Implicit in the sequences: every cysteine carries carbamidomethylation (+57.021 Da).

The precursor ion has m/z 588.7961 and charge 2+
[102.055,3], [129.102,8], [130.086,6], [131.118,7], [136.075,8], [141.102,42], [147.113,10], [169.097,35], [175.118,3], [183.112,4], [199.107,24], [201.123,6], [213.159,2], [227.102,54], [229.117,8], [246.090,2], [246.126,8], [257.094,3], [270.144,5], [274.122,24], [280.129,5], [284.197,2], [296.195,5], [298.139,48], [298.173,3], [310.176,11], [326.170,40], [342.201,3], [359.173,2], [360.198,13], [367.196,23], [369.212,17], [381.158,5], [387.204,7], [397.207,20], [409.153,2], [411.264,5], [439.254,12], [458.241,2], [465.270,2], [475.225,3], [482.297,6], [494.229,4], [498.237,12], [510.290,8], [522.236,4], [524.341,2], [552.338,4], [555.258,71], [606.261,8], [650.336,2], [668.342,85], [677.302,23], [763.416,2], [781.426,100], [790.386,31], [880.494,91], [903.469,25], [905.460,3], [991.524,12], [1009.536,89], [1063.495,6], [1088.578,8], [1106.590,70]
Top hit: ICILAMDGAGR - 90%
Calculated monoisotopic mass: 1175.5791 Da; Precursor mass error: -1.2 ppm; Bond coverage: 8 of 10; Stretches of unproven order: G8-G10
Peak annotations:
[102.055,3] [?], [129.102,8] [?], [130.086,6] [?], [131.118,7] [?], [136.075,8] [?], [141.102,42] [?], [147.113,10] [?], [169.097,35] [?], [175.118,3] [y1], [183.112,4] [?], [199.107,24] [?], [201.123,6] [?], [213.159,2] [?], [227.102,54] [?], [229.117,8] [?], [246.090,2] [?], [246.126,8] [a2], [257.094,3] [?], [270.144,5] [?], [274.122,24] [b2], [280.129,5] [?], [284.197,2] [?], [296.195,5] [?], [298.139,48] [?], [298.173,3] [?], [310.176,11] [?], [326.170,40] [?], [342.201,3] [?], [359.173,2] [?], [360.198,13] [y4], [367.196,23] [?], [369.212,17] [?], [381.158,5] [?], [387.204,7] [b3], [397.207,20] [?], [409.153,2] [?], [411.264,5] [?], [439.254,12] [?], [458.241,2] [?], [465.270,2] [?], [475.225,3] [y5], [482.297,6] [?], [494.229,4] [?], [498.237,12] [?], [510.290,8] [?], [522.236,4] [?], [524.341,2] [?], [552.338,4] [?], [555.258,71] [?], [606.261,8] [y6], [650.336,2] [?], [668.342,85] [?], [677.302,23] [y7], [763.416,2] [?], [781.426,100] [?], [790.386,31] [y8], [880.494,91] [?], [903.469,25] [y9], [905.460,3] [?], [991.524,12] [?], [1009.536,89] [?], [1063.495,6] [y10], [1088.578,8] [?], [1106.590,70] [?]

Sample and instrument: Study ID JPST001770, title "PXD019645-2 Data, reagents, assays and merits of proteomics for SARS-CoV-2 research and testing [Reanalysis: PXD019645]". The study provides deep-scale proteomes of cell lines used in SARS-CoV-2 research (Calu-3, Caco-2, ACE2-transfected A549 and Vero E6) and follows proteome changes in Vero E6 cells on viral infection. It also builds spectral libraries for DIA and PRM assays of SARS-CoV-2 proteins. Cleaved with trypsin. Analysis was carried out on Orbitrap Fusion Lumos.